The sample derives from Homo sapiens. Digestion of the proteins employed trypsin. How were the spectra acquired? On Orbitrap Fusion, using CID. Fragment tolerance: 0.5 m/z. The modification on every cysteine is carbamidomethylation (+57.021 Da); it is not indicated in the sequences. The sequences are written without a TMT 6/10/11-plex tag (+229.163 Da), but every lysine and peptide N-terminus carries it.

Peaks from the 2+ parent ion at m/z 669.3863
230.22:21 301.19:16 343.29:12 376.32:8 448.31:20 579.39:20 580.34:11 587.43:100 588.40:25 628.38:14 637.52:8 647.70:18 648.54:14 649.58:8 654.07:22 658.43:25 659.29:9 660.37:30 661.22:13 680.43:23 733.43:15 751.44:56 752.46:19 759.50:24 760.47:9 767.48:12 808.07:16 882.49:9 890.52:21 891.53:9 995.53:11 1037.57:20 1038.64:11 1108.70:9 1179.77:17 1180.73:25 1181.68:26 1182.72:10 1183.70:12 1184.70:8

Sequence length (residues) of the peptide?
It has 9 residues.

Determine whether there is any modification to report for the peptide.
The answer is no.

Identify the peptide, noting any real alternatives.
#1 AFMTAPGGK (99%)

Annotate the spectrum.
301.19 -> b1, 376.32 -> y1, 448.31 -> b2, 579.39 -> b3, 587.43 -> y4, 588.40 -> y4 isotope, 658.43 -> y5, 659.29 -> y5 isotope, 660.37 -> precursor-H2O++, 680.43 -> b4, 733.43 -> b5-H2O, 751.44 -> b5, 752.46 -> b5 isotope, 759.50 -> y6, 760.47 -> y6 isotope, 890.52 -> y7, 891.53 -> y7 isotope, 1037.57 -> y8, 1038.64 -> y8 isotope

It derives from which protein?
Ras-responsive element-binding protein 1 (RREB1, Q92766), residues 625 to 633.

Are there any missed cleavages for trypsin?
Zero.

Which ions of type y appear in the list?
y1, y4, y5, y6, y7 and y8.